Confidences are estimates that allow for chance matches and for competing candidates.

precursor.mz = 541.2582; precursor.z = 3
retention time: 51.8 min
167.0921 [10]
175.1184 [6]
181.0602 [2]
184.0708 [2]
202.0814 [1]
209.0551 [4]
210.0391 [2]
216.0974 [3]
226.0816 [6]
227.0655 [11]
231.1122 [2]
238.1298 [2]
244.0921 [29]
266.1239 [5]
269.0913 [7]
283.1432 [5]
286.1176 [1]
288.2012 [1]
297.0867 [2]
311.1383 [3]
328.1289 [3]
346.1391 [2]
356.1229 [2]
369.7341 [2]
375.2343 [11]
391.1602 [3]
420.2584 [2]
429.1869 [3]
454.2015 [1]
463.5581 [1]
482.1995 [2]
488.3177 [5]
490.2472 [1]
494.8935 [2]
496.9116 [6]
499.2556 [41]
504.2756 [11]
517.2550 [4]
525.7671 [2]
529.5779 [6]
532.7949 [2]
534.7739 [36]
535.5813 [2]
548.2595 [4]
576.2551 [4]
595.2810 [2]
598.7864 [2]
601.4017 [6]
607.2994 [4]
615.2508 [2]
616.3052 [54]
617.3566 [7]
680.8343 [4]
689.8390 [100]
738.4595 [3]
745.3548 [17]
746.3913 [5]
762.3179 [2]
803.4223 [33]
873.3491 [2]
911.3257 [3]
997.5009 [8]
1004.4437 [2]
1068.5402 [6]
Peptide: DQFYAH[Carbamidomethyl]GEIESIR - 70% or something else - 30%
Observed mass: 1620.753 Da
Explained peaks: y1 at 175.12, a2 at 216.10, b2-18 at 226.08, b2-17 at 227.07, int. AH[Carbamidomethyl]-28 at 238.13, b2 at 244.09, int. AH[Carbamidomethyl] at 266.12, int. FY-28 at 283.14, y2 at 288.20, int. FY at 311.14, y3 at 375.23, b3 at 391.16, int. YAH[Carbamidomethyl] at 429.19, y8-18^2 at 490.25, y8^2 at 499.26, y4 at 504.28, y9-18^2 at 525.77, y9^2 at 534.77, precursor-17^3 at 535.58, int. FYAH[Carbamidomethyl] at 576.26, y10-18^2 at 607.30, y10^2 at 616.31, y5 at 617.36, y11-18^2 at 680.83, y11^2 at 689.84, y12-17^2 at 745.35, y7 at 803.42, y8 at 997.50, y9 at 1068.54

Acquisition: The sample under study is from Arabidopsis thaliana. Peptides were generated by digestion with trypsin.